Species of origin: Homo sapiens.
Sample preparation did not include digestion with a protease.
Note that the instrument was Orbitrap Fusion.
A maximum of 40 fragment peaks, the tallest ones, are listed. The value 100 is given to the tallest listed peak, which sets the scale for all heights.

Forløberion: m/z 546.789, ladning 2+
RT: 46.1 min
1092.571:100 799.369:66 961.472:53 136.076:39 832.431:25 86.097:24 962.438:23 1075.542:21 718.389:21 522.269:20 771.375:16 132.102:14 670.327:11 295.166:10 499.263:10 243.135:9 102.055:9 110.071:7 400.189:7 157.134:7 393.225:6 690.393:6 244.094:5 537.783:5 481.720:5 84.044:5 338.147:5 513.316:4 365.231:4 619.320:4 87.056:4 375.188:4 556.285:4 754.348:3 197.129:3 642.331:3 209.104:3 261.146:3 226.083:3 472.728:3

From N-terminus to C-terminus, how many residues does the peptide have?
A total of 10 residues.

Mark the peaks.
132.10 -> y1, 261.15 -> y2, 375.19 -> y3, 393.23 -> b4, 522.27 -> b5, 619.32 -> b6, 718.39 -> b7, 832.43 -> b8, 961.47 -> b9, 243.14 -> y2-H2O, 472.73 -> b9-NH3++, 157.13 -> a2, 365.23 -> a4, 690.39 -> a7, 537.78 -> p-H2O++, 1092.57 -> p, 338.15 -> internal-AHE, 84.04 -> immonium E-H2O, 86.10 -> immonium L/I, 87.06 -> immonium N, 102.06 -> immonium E, 110.07 -> immonium H

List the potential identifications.
ALAHEPVNEL
Chance of being right: 0.99
Other candidates: none close
Probably co-isolated: RLNDGNEYL/2 at m/z 547.27, with 295.17 -> y2, 499.26 -> b4, 556.29 -> b5, 670.33 -> b6, 799.37 -> b7, 962.44 -> b8